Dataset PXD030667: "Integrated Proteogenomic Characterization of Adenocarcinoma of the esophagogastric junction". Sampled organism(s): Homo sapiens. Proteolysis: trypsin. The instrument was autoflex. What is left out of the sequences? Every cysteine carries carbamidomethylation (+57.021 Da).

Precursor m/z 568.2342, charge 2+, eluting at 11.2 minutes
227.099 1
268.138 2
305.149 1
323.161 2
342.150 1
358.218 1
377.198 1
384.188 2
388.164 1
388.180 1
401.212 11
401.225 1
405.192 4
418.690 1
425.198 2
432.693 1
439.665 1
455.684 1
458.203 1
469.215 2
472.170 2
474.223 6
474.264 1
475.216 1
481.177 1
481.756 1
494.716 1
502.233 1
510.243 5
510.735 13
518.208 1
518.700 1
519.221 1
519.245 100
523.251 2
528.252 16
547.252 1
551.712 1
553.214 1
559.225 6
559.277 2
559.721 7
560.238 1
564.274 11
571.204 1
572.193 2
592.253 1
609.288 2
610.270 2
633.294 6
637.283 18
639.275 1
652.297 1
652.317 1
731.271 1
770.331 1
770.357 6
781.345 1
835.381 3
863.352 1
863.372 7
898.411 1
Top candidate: [Gln->pyro-Glu]-QRHS[Phospho]YPER (0.99)
PTMs: cyclisation to pyroglutamate on the N-terminus and phosphorylation on S4
Calculated mass: 1134.4608 Da
Error: -6.1 ppm
Matched intensity: 68%
Backbone bonds with an ion: 5 of 7
Protein: GTPase-activating protein and VPS9 domain-containing protein 1 (GAPVD1, Q14C86)
Protein positions: 889-896
Organism: Homo sapiens
Residues whose order the peaks leave open: Q1-R2, P6-E7
Fragment matches:
227.099  int. PE
268.138  b2
377.198  a3
384.188  y3-NH3
401.212  y3
405.192  b3
472.170  b7-H2O^2+
481.177  b7^2+
519.245  precursor-H3PO4^2+
547.252  y4-NH3
559.225  precursor-H2O^2+
559.721  precursor-NH3^2+
564.274  y4
572.193  b4
633.294  y5-H3PO4
637.283  b5-H3PO4
731.271  y5
770.357  y6-H3PO4
863.372  b7-H3PO4